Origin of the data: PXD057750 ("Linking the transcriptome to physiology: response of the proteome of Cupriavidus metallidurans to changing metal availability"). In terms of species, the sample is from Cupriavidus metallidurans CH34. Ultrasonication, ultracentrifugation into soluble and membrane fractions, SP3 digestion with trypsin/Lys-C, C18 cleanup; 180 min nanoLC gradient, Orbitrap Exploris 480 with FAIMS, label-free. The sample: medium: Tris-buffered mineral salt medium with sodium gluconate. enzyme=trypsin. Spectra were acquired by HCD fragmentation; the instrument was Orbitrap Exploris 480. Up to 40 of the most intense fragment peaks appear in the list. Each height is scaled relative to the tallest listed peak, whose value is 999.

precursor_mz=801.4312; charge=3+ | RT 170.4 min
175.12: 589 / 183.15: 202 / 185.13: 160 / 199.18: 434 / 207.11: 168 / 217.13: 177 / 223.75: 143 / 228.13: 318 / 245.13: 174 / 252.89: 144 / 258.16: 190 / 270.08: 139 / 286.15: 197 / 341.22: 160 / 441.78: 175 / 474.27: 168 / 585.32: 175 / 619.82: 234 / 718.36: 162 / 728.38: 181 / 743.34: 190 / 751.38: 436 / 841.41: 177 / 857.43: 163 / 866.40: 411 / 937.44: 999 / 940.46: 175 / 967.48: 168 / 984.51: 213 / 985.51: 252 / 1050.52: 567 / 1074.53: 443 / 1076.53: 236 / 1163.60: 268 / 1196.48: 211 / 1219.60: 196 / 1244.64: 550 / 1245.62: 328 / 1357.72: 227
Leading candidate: LLNWITDAGIAALIADNYAVER (highly likely)
PTMs: none | Calculated mass: 2401.2642 Da | Precursor mass error: +3.2 ppm | Matched intensity: 51% | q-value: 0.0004 | From protein: Cyclase family protein (Rmet_1641, Q1LMV2) | Position in protein: 257-278 | Species: Cupriavidus metallidurans
Peak identities:
175.12: 589 <y1> / 183.15: 202 <?> / 185.13: 160 <int IA> / 199.18: 434 <a2> / 207.11: 168 <?> / 217.13: 177 <?> / 223.75: 143 <?> / 228.13: 318 <int LN> / 245.13: 174 <?> / 252.89: 144 <?> / 258.16: 190 <?> / 270.08: 139 <?> / 286.15: 197 <y2-H2O> / 341.22: 160 <b3> / 441.78: 175 <?> / 474.27: 168 <y4> / 585.32: 175 <?> / 619.82: 234 <?> / 718.36: 162 <?> / 728.38: 181 <?> / 743.34: 190 <?> / 751.38: 436 <y6> / 841.41: 177 <?> / 857.43: 163 <?> / 866.40: 411 <y7> / 937.44: 999 <y8> / 940.46: 175 <?> / 967.48: 168 <b9-NH3> / 984.51: 213 <b9> / 985.51: 252 <b9 iso1> / 1050.52: 567 <y9> / 1074.53: 443 <?> / 1076.53: 236 <?> / 1163.60: 268 <y10> / 1196.48: 211 <?> / 1219.60: 196 <?> / 1244.64: 550 <?> / 1245.62: 328 <?> / 1357.72: 227 <?>